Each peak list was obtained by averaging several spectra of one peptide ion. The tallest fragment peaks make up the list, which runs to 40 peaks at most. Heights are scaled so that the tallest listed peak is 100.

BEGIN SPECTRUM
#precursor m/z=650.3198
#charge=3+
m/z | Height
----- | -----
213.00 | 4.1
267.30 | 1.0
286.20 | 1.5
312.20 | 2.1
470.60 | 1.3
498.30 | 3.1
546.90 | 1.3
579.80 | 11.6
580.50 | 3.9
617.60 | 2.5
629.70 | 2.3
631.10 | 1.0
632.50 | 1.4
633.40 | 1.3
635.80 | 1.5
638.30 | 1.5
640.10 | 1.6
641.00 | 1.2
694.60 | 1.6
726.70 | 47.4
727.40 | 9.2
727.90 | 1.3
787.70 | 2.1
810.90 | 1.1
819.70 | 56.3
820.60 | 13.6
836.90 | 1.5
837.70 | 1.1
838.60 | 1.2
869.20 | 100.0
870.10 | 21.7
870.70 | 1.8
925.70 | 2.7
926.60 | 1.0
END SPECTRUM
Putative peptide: VLVWPM[+15.9949]EYSHWMNIK
Confidence in the match: very likely, 90%
Alternatives: n/a
PTMs: oxidation on M6 | Molecular formula: C92H133N21O22S2 | Monoisotopic mass: 1947.9375 Da | Bonds covered: 5 of 14 | From protein: UDP-glucuronosyltransferase 2B15 (Ugt2b15, P36511) | Residues: 26-40 | Organism: Rattus norvegicus | Order not fixed by the main ion series: P5-H10, W11-K15
Fragment matches: 213.00: b2; 312.20: b3; 498.30: b4; 579.80: y13³⁺; 617.60: y14³⁺; 629.70: b10²⁺; 726.70: y11²⁺; 819.70: y12²⁺; 869.20: y13²⁺; 925.70: y14²⁺

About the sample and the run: Sampled organism(s): Rattus norvegicus. Tandem mass spectra were obtained by CID. Fragment tolerance: 0.5 m/z.